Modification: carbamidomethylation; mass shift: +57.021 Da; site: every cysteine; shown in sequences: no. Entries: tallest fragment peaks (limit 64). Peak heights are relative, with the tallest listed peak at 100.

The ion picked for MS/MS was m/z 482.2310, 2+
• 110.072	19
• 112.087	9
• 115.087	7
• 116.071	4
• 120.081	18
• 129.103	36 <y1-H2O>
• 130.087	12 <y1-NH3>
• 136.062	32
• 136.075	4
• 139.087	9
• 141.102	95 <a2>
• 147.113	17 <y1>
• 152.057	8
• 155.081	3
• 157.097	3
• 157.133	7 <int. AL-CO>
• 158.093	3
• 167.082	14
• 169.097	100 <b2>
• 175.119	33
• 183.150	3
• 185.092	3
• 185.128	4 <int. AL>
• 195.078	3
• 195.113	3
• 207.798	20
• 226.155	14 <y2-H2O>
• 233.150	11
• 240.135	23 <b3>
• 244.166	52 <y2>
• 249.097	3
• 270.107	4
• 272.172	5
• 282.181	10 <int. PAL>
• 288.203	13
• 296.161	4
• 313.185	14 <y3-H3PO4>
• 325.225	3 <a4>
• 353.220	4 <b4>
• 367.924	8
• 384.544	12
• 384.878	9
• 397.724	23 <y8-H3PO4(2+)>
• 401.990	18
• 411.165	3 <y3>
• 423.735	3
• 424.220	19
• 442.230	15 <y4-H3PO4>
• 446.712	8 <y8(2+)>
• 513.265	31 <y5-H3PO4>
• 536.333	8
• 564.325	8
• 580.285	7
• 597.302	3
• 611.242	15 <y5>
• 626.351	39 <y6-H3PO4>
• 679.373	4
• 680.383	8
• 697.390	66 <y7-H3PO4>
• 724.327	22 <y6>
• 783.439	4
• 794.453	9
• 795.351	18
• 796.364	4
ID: APALAES[Phospho]PK
Conf.: near certain, 99%
Theoretical neutral mass: 962.4474 Da
Mass error: +0.0 ppm
Intensity explained: 62%
Bond coverage: 7 of 8
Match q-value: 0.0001
From protein: Polarized growth protein Boi2 (NCU06648, Q7S7I3)
Position in protein: 488-496
Taxon: Neurospora crassa
Residues whose order the peaks leave open: A5-E6

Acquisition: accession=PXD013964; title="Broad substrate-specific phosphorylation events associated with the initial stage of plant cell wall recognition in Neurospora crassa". This one is from Neurospora crassa. Sample conditions: strain: FGSC 2489; genotype: wild type; medium: Vogel's salts, pre-grown on 2% sucrose; treatment: D-glucose; dose: 2 mM; time: 2 minute; extract: IMAC phosphopeptide enrichment. The peptides result from digestion with trypsin. The measurements were made on Q Exactive.